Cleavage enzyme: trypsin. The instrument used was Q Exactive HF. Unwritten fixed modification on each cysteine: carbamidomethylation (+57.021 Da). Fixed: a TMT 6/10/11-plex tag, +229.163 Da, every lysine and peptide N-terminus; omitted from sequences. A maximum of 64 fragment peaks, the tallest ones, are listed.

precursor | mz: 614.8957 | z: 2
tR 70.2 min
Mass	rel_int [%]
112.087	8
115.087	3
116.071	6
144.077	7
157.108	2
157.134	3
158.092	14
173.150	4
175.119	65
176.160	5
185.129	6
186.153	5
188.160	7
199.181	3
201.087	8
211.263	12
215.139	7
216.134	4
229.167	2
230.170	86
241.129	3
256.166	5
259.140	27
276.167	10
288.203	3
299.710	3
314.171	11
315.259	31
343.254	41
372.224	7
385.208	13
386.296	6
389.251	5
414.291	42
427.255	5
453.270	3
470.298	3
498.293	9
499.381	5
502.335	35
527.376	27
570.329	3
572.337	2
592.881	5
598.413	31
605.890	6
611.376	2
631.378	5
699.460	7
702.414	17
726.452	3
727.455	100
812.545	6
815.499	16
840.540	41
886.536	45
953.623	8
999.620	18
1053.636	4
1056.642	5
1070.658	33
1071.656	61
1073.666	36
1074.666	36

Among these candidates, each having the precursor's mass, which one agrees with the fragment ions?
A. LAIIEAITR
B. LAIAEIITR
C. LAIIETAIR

LAIAEIITR (B). Matching the b and y ions to the spectrum gives 11 for A, 15 for B and 8 for C.

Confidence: confident
Marked peaks: 112.087: immonium R-NH3; 157.108: y1-H2O; 157.134: internal-AI-CO; 158.092: y1-NH3; 175.119: y1; 185.129: internal-AI; 201.087: internal-AE; 215.139: internal-IT; 230.170: whole tag; 256.166: internal-AIA; 259.140: y2-NH3; 276.167: y2; 314.171: internal-IAE; 315.259: a1; 343.254: b1; 372.224: y3-NH3; 385.208: internal-AIAE; 386.296: a2; 389.251: y3; 414.291: b2; 427.255: internal-IAEI; 499.381: a3; 502.335: y4; 527.376: b3; 598.413: b4; 605.890: p-H2O++; 631.378: y5; 699.460: a5; 702.414: y6; 727.455: b5; 812.545: a6; 815.499: y7; 840.540: b6; 886.536: y8; 953.623: b7